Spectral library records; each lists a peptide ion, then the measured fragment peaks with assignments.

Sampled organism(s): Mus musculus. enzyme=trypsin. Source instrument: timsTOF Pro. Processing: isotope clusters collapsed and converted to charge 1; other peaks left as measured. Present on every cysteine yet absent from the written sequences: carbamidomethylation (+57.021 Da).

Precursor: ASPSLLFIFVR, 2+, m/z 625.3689
```text
233.163 / 35 = int. LF-CO
261.158 / 51 = int. LF
281.170 / 41
298.173 / 77 = int. PSL
325.148 / 52 = b4-H2O
360.225 / 63 = int. IFV
383.263 / 50
411.260 / 85 = int. PSLL
421.254 / 97 = y3
438.231 / 57 = b5-H2O
484.305 / 49
490.265 / 56
502.323 / 76
534.340 / 271 = y4
573.356 / 38
617.331 / 40
618.323 / 32
630.382 / 169
631.347 / 36
632.348 / 63
664.341 / 57
681.407 / 1000 = y5
777.446 / 251
779.440 / 55
794.490 / 737 = y6
890.531 / 130
892.534 / 37
907.575 / 353 = y7
924.486 / 33
925.512 / 40
989.607 / 60
990.599 / 81
994.605 / 496 = y8
1037.580 / 75
1091.658 / 792 = y9
1158.600 / 34
1231.724 / 133
1249.660 / 133
1251.765 / 99
1266.099 / 32
```
How sure: 99%